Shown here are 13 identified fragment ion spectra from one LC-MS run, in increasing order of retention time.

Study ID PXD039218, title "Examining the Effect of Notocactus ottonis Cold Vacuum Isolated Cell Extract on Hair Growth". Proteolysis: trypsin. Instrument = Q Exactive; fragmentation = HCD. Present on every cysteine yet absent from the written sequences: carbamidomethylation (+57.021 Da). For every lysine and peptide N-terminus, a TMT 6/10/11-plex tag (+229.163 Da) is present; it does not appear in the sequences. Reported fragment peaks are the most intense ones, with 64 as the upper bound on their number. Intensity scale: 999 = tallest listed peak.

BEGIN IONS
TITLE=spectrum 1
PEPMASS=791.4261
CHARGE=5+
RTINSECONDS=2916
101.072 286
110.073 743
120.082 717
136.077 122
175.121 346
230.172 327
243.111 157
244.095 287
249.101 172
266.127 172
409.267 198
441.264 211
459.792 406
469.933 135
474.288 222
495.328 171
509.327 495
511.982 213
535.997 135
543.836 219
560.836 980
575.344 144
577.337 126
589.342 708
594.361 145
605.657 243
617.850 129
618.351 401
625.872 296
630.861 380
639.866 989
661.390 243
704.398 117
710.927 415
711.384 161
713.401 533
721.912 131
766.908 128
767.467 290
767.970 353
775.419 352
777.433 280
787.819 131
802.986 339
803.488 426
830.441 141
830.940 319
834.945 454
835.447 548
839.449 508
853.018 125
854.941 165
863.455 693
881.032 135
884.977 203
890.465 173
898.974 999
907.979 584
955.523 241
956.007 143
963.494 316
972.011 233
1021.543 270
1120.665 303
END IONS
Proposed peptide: KTETVCTFQDGALVQHQQWDGKESTITR isolated at M+2 (confident)
Modified residues: only the fixed ones
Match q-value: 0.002
Fragment matches:
y1 +R	175.121
y5	577.337
y8 +GKE	1120.665
y8++	560.836
y9++ +D	618.351
y10++ +W	711.384
y11++ +Q	775.419
y12++ +Q	839.449
y13++ +H	907.979
y13+++	605.657
y14++ +Q	972.011
y15++ +V	1021.543
b3++ +KTE	409.267
b4++ +T	459.792
b5++ +V	509.327
b6++ +C	589.342
b7++ +T	639.866
b8++ +F	713.401
b9++ +Q	777.433
b10++ +D	834.945
b11++ +G	863.455
b12++ +A	898.974
b13++ +L	955.523
b21+++	963.494
y11-NH3++	766.908
y12-H2O++	830.441
y12-NH3++	830.940
b7-H2O++	630.861
b8-H2O++	704.398
b11-NH3++	854.941
b12-NH3++	890.465
int QD	244.095
int QH	266.127
Imm-Q	101.072
Imm-H	110.073
Imm-F	120.082
whole tag	230.172
b10++ 13C	835.447

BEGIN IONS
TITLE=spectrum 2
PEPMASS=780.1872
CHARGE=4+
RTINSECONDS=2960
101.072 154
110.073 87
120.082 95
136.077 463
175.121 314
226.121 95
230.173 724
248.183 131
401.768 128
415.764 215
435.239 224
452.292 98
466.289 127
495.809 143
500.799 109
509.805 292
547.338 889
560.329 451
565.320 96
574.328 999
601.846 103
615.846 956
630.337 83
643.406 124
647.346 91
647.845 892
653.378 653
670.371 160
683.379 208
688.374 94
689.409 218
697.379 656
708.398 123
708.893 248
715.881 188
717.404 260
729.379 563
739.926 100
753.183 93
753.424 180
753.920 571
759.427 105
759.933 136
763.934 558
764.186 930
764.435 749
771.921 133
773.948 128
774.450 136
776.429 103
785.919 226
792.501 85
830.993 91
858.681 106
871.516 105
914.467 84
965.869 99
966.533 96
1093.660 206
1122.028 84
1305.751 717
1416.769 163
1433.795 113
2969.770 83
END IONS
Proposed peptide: KGGETSEM(+15.99)YLIQPDTSIKPYR isolated at M+1 (confident)
Modified residues: oxidation on M8
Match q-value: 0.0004
Fragment matches:
y1 +R	175.121
y3 +PY	435.239
y4 +K	792.501
y7 +TSI	1093.660
y7++	547.338
y9 +PD	1305.751
y9++	653.378
y10++ +Q	717.404
y11++ +I	773.948
b4++	415.764
b5++ +T	466.289
b6++ +S	509.805
b7++ +E	574.328
b8++ +M(+15.99)	647.845
b9++ +Y	729.379
b10++ +L	785.919
y10-H2O++	708.398
y10-NH3++	708.893
b6-H2O++	500.799
b7-H2O++	565.320
prec-CH4SO++++	763.934
int QP	226.121
int LIQP	452.292
int PDTSIK	871.516
Imm-Q	101.072
Imm-Y	136.077
whole tag	230.173
prec-CH4SO++++ 13C	764.186
prec-CH4SO++++ 13C2	764.435
y11++ 13C	774.450

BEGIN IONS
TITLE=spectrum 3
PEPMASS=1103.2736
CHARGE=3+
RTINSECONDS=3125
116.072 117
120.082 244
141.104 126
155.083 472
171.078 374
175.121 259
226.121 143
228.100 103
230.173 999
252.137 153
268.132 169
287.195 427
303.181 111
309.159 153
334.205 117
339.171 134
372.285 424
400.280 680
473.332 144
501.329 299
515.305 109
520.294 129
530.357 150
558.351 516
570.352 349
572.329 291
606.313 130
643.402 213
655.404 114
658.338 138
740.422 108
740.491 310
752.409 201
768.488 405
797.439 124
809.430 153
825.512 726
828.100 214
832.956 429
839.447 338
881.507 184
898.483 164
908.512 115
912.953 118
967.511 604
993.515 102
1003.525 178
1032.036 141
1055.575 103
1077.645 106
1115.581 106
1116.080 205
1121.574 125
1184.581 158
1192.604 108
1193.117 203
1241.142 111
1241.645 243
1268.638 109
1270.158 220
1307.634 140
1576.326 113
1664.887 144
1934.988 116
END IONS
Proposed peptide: GLTGPIGPPGPAGAPGDKGEAGPSGPPGPTGAR isolated at M+2 (confident)
Modified residues: only the fixed ones
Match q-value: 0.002
Fragment matches:
y1 +R	175.121
y3 +GA	303.181
y8	752.409
y9 +G	809.430
y11 +PS	993.515
y13 +AG	1121.574
y15 +GE	1307.634
y16 +K	1664.887
y16++	832.956
y19++ +PGD	967.511
y23++	1115.581
y25++ +PG	1192.604
y26++ +P	1241.142
b1 +G	287.195
b2 +L	400.280
b3 +T	501.329
b4 +G	558.351
b5 +P	655.404
b6 +I	768.488
b7 +G	825.512
a2	372.285
a3	473.332
a4	530.357
a6	740.491
int GP	155.083
int GPA	226.121
int GPP	252.137
int GPPG	309.159
int PSGP	339.171
whole tag	230.173
y23++ 13C	1116.080
y26++ 13C	1241.645

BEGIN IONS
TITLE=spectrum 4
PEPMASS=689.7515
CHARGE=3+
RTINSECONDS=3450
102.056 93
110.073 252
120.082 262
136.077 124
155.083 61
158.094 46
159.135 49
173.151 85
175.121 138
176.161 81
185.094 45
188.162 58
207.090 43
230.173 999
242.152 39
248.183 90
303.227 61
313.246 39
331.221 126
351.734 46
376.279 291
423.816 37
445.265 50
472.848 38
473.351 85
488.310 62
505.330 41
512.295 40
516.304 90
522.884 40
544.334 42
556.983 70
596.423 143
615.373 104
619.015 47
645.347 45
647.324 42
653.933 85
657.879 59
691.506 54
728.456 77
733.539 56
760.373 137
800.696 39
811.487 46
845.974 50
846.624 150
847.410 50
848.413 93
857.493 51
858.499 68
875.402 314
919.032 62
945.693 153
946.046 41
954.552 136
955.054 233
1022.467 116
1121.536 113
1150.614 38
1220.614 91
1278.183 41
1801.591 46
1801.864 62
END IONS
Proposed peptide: TNAEN(+0.98)DFVVLKK isolated at M+1 (probable)
Modified residues: deamidation on N5
Fragment matches:
y1 +K	376.279
y2 +K	733.539
y3 +L	846.624
y3++	423.816
y4 +V	945.693
y4++	473.351
y5++ +V	522.884
y6++ +F	596.423
y7++ +D	653.933
y10++ +AEN(+0.98)	811.487
b1 +T	331.221
b2 +N	445.265
b3 +A	516.304
b4 +E	645.347
b5 +N(+0.98)	760.373
b6 +D	875.402
b7 +F	1022.467
b8 +V	1121.536
b9 +V	1220.614
b11++ +LK	845.974
a1	303.227
a3	488.310
a6	847.410
Imm-E	102.056
Imm-F	120.082
whole tag	230.173
a6 13C	848.413

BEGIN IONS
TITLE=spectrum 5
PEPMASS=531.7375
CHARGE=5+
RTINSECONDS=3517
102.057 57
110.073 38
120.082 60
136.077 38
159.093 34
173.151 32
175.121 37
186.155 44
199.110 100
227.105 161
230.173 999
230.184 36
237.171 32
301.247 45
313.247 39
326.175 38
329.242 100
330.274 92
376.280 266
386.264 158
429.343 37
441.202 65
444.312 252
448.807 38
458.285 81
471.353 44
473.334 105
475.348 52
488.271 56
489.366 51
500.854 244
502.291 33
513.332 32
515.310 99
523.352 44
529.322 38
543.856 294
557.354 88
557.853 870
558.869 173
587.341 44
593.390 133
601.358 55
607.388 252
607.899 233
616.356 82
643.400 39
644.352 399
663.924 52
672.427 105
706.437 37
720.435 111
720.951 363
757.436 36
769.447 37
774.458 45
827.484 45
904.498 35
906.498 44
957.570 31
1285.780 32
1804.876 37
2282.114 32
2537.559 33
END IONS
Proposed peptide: VEGEIKVPEVDIKGPK isolated at M+1 (confident)
Modified residues: only the fixed ones
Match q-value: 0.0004
Fragment matches:
y1 +K	376.280
y2 +P	473.334
y2++	237.171
y4++ +KG	444.312
y5++ +I	500.854
y7++ +VD	607.899
y8++ +E	672.427
y9++ +P	720.951
b1 +V	329.242
b2 +E	458.285
b3 +G	515.310
b4 +E	644.352
b5 +I	757.436
b6++ +K	557.853
b7++ +V	607.388
b9++ +PE	720.435
b11++ +VD	827.484
y3-NH3	513.332
a1	301.247
a4	616.356
int PE-CO	199.110
int PE	227.105
int VPE	326.175
int PEVD	441.202
int IK	471.353
int DIKG	643.400
Imm-E	102.057
whole tag	230.173

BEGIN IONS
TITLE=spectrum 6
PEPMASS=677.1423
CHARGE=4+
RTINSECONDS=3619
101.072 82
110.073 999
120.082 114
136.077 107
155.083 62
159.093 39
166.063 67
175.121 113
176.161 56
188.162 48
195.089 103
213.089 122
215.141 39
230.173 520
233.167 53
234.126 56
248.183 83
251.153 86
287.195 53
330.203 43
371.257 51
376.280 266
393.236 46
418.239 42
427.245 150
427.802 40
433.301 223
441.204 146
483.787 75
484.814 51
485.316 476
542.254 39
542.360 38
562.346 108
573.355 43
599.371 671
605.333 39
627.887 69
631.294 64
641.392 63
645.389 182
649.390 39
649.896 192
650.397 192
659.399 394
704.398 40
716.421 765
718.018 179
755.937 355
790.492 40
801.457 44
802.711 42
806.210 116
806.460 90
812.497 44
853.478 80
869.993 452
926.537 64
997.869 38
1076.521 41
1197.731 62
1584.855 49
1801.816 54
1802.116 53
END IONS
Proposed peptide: GPKLDIDTPDIDIHGPEGK isolated at M+1 (confident)
Modified residues: only the fixed ones
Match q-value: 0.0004
Fragment matches:
y1 +K	376.280
y2 +G	433.301
y3 +E	562.346
y4 +P	659.399
y4++	330.203
y5 +G	716.421
y6 +H	853.478
y6++	427.245
y7++ +I	483.787
b1 +G	287.195
b3++ +PK	371.257
b4++ +L	427.802
b5++ +D	485.316
b7 +ID	1197.731
b7++	599.371
b8++ +T	649.896
b10++ +PD	755.937
b12++ +ID	869.993
b13++ +I	926.537
y4-H2O	641.392
y6-H2O++	418.239
int GP	155.083
int HG	195.089
int PD	213.089
int IH	251.153
int PDID	441.204
Imm-H	110.073
whole tag	230.173
b8++ 13C	650.397

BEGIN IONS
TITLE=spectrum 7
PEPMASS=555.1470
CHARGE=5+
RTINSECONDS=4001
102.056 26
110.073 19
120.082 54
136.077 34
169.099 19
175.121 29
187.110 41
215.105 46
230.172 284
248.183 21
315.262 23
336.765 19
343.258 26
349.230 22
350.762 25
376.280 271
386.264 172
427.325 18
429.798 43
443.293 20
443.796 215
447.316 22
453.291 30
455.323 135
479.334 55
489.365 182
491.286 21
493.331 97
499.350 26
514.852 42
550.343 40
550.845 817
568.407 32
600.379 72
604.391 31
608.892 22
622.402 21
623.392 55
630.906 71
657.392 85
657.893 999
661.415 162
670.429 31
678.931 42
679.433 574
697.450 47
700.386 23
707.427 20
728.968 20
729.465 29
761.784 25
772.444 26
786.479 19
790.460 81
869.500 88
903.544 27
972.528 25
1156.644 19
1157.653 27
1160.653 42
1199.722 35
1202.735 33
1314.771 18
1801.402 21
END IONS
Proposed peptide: IKGEVDVDVPKLEGDLK isolated at M+1 (confident)
Modified residues: only the fixed ones
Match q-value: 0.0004
Fragment matches:
y1 +K	376.280
y2 +L	489.365
y3 +D	604.391
y4 +G	661.415
y5 +E	790.460
y6 +L	903.544
y7++ +K	630.906
y8++ +P	679.433
y8+++	453.291
y9++ +V	728.968
y10++ +D	786.479
b1 +I	343.258
b2++ +K	350.762
b4++ +GE	443.796
b5++ +V	493.331
b6++ +D	550.845
b7++ +V	600.379
b8 +D	1314.771
b8++	657.893
b9++ +V	707.427
b11+++ +PK	623.392
y5-H2O	772.444
y8-H2O++	670.429
a1	315.262
int VD-CO	187.110
int VD	215.105
int PK-CO	427.325
int PK	455.323
int PKL	568.407
int PKLE	697.450
int PKLEGD	869.500
Imm-E	102.056
whole tag	230.172
y9++ 13C	729.465

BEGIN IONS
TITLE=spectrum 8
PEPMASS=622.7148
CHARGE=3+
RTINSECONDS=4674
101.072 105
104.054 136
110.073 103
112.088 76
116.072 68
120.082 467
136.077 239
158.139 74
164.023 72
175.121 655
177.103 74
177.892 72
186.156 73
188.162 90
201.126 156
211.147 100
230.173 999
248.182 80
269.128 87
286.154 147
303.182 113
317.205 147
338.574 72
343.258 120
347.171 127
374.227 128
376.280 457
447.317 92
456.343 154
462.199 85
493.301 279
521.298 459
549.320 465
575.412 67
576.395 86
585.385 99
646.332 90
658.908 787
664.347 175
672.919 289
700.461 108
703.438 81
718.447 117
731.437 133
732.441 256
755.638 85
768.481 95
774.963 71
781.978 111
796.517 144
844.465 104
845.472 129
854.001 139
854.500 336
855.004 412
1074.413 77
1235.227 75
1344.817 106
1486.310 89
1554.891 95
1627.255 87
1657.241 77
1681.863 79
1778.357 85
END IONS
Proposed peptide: SGFPLLKDFVQR isolated at M+1 (confident)
Modified residues: only the fixed ones
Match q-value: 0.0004
Fragment matches:
y1 +R	175.121
y2 +Q	303.182
y4 +FV	549.320
y5 +D	664.347
y9	1344.817
y9++	672.919
y11++ +GF	774.963
b1 +S	317.205
b2 +G	374.227
b3 +F	521.298
b5 +PL	731.437
b8++ +LKD	658.908
b9++ +F	732.441
b10++ +V	781.978
y2-NH3	286.154
y5-H2O	646.332
a3	493.301
a5	703.438
int PL	211.147
int PLLKD	796.517
Imm-Q	101.072
Imm-R-NH3	112.088
Imm-F	120.082
whole tag	230.173

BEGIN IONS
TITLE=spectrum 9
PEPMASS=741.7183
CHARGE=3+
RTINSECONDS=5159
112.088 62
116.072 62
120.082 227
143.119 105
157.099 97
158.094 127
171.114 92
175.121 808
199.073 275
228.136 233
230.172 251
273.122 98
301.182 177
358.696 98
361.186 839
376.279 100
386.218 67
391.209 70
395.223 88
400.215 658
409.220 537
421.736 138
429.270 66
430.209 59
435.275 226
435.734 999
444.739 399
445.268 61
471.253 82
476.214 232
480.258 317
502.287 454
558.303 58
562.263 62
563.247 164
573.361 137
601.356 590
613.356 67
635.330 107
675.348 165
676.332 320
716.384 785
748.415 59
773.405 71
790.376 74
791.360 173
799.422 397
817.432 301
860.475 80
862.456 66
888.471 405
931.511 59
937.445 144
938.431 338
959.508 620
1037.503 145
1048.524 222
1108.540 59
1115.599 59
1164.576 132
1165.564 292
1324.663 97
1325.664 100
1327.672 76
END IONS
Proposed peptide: GTGGVDTAAVGAVFDISN(+0.98)ADR (confident)
Modified residues: deamidation on N18
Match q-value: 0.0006
Fragment matches:
y1 +R	175.121
y3 +AD	361.186
y4 +N(+0.98)	476.214
y5 +S	563.247
y6 +I	676.332
y7 +D	791.360
y8 +F	938.431
y9 +V	1037.503
y10 +A	1108.540
y11 +G	1165.564
b3 +GTG	445.268
b4 +G	502.287
b5 +V	601.356
b6 +D	716.384
b7 +T	817.432
b8 +A	888.471
b9 +A	959.508
b11 +VG	1115.599
y1-NH3	158.094
y2-NH3	273.122
b7-H2O	799.422
a5	573.361
a8	860.475
a9	931.511
int AV-CO	143.119
int GV	157.099
int AV	171.114
int AVG	228.136
Imm-R-NH3	112.088
Imm-F	120.082
whole tag	230.172

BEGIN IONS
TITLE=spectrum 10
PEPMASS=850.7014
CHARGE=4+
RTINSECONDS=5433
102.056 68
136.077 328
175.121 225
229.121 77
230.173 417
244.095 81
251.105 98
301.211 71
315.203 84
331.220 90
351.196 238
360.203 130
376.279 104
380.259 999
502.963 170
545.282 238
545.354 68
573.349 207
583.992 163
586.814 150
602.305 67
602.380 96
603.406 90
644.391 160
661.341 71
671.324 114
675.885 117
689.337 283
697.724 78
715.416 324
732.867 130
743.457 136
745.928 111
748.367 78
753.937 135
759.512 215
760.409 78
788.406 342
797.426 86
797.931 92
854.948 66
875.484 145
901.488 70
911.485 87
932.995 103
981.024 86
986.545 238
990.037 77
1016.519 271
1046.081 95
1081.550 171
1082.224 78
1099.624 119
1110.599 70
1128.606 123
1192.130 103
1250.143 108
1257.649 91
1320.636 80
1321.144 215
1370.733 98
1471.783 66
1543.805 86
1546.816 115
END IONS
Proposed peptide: AEDGSVIDYELIDQDARELYDAGVKR isolated at M+1 (confident)
Modified residues: only the fixed ones
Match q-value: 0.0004
Fragment matches:
y1 +R	175.121
y5	759.512
y5++	380.259
y11++	753.937
y11+++	502.963
y13++ +QD	875.484
y13+++	583.992
y14++ +D	932.995
y16++ +LI	1046.081
y16+++	697.724
y17++ +E	1110.599
y18++ +Y	1192.130
b1 +A	301.211
b3 +ED	545.282
b4 +G	602.305
b5 +S	689.337
b6 +V	788.406
b7 +I	901.488
b8 +D	1016.519
b21++	1320.636
y15-NH3++	981.024
b5-H2O	671.324
a5	661.341
a6	760.409
int ID	229.121
int DQ	244.095
Imm-E	102.056
Imm-Y	136.077
whole tag	230.173
b21++ 13C	1321.144

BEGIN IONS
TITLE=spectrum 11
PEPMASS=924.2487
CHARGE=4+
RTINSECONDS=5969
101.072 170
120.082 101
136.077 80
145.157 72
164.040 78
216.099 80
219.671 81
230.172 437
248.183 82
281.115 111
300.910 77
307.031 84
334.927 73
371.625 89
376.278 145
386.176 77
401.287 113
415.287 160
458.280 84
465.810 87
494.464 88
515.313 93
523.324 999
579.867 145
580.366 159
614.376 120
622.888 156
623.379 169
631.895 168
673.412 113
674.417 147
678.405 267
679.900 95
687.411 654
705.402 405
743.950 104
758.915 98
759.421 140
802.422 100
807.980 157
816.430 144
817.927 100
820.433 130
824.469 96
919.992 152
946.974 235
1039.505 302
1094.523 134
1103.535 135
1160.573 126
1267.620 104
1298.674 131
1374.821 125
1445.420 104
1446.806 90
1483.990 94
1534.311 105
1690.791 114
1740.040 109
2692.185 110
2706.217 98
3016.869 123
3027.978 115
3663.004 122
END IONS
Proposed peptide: KLETDISQIQGEMEDIVQEARN(+0.98)AEEK isolated at M+2 (probable)
Modified residues: deamidation on N22
Fragment matches:
y1 +K	376.278
y4 +AEE	705.402
y5 +N(+0.98)	820.433
y11++	758.915
y12++ +D	816.430
y16++	1039.505
y17++ +Q	1103.535
y20++ +SQI	1267.620
b3++ +KLE	415.287
b4++ +T	465.810
b5++ +D	523.324
b6++ +I	579.867
b7++ +S	623.379
b8++ +Q	687.411
b9++ +I	743.950
b10++ +Q	807.980
y5-H2O	802.422
y17-H2O++	1094.523
b7-H2O++	614.376
b8-H2O++	678.405
int SQ	216.099
Imm-Q	101.072
whole tag	230.172
b6++ 13C	580.366
y11++ 13C	759.421

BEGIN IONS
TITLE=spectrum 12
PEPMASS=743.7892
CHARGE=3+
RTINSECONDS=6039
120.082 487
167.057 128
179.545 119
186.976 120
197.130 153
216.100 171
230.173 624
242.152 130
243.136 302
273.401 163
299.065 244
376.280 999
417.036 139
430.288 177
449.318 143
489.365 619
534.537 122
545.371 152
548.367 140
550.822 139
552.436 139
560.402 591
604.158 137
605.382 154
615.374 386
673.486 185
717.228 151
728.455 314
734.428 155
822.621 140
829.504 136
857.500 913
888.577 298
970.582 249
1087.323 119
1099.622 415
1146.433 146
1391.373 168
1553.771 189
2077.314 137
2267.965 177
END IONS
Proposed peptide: TVQGLEIELQSQLALK isolated at M+1 (confident)
Modified residues: only the fixed ones
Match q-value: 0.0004
Fragment matches:
y1 +K	376.280
y2 +L	489.365
y3 +A	560.402
y4 +L	673.486
y6 +SQ	888.577
b2 +TV	430.288
b4 +QG	615.374
b5 +L	728.455
b6 +E	857.500
b7 +I	970.582
b8 +E	1099.622
a6	829.504
int QS	216.100
int LQ	242.152
int LE	243.136
whole tag	230.173

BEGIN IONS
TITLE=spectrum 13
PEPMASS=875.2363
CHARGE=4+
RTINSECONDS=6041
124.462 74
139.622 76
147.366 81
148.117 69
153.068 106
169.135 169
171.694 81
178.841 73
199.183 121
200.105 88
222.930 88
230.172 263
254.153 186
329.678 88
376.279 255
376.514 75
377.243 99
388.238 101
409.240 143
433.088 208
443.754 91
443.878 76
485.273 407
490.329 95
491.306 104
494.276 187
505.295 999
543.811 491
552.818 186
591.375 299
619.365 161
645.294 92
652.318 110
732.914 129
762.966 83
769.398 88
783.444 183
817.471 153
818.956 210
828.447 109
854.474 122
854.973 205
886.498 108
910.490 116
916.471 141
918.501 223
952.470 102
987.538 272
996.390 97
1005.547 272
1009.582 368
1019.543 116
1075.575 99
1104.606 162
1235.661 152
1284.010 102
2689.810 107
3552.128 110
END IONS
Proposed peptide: FITPESTVMLLEAQAATGGIIDPHRNEK isolated at M+1 (confident)
Modified residues: only the fixed ones
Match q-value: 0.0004
Fragment matches:
y1 +K	376.279
y3 +NE	619.365
y4++ +R	388.238
y6 +PH	1009.582
y6++	505.295
y11++	732.914
y12++ +T	783.444
y13++ +A	818.956
y14++ +A	854.474
y15++ +Q	918.501
b1 +F	377.243
b2 +I	490.329
b3 +T	591.375
b5 +PE	817.471
b7 +ST	1005.547
b9 +VM	1235.661
b6-H2O	886.498
b7-H2O	987.538
int AQ	200.105
int PESTVM	645.294
whole tag	230.172
y14++ 13C	854.973